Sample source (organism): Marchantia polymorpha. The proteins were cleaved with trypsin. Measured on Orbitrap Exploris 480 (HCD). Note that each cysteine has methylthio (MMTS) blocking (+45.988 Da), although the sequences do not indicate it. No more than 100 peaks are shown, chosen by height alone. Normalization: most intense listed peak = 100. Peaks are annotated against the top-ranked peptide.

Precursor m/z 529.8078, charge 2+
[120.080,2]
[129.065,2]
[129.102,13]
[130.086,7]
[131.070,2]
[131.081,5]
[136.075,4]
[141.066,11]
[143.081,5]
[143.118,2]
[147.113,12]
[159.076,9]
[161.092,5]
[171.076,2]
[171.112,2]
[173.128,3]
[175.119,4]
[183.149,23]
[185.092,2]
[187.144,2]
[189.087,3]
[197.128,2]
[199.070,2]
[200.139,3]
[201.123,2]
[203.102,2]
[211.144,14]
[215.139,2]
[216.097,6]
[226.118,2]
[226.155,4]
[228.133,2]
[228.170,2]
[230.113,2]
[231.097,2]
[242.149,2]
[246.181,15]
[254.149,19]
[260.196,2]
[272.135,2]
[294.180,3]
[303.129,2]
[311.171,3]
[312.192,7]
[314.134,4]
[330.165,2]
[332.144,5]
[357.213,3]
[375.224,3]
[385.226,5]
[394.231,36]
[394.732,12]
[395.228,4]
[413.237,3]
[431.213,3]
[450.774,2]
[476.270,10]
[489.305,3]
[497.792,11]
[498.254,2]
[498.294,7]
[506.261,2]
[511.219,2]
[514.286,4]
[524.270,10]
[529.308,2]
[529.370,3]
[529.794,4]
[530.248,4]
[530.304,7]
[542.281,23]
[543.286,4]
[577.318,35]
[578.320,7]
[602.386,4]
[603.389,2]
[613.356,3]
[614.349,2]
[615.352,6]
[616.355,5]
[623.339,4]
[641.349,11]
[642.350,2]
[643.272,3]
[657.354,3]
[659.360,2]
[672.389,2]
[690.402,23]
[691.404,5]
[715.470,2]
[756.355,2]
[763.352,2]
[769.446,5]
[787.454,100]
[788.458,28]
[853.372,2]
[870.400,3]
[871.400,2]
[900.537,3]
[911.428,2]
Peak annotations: y1 +K (147.11) | y2 +V (246.18) | y3 +E (375.22) | y4 +T (476.27) | y5 +T (577.32) | y6 +L (690.40) | y7 +P (787.45) | y7++ (394.23) | y8 +I (900.54) | y8++ (450.77) | b2 +GT (159.08) | y1-H2O (129.10) | y1-NH3 (130.09) | y2-H2O (228.17) | y3-H2O (357.21) | y6-H2O (672.39) | y7-H2O (769.45) | y7-H2O++ (385.23) | b2-H2O (141.07) | b3-H2O (254.15) | a2 (131.08) | internal IP-CO (183.15) | internal TT-H2O (185.09) | internal TI-CO (187.14) | internal TI-H2O (197.13) | internal TT (203.10) | internal IP (211.14) | internal TI (215.14) | internal TE (231.10) | internal TIP-H2O (294.18) | internal TIP (312.19) | internal TTE-H2O (314.13) | internal TEV (330.17) | internal TTE (332.14) | internal PLTT (413.24) | internal TTEV (431.21) | internal PLTTE (542.28) | internal PLTTEV (641.35) | y7++ isotope (394.73) | internal PLTTE isotope (543.29) | y5 isotope (578.32) | internal PLTTEV isotope (642.35) | y6 isotope (691.40) | y7 isotope (788.46)
Possible identities:
1. GTIPLTTEVK 0.99
Modified residues: none; Precursor mass error: -0.8 ppm; Matched intensity: 72%; Bonds covered: 8 of 9; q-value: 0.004; Protein: RING-type E3 ubiquitin transferase (AXG93_4876s1120, A0A176WDT8); Location: 576-585; Neutral mass: 1057.601 Da; Cleavage: one end was not made by the enzyme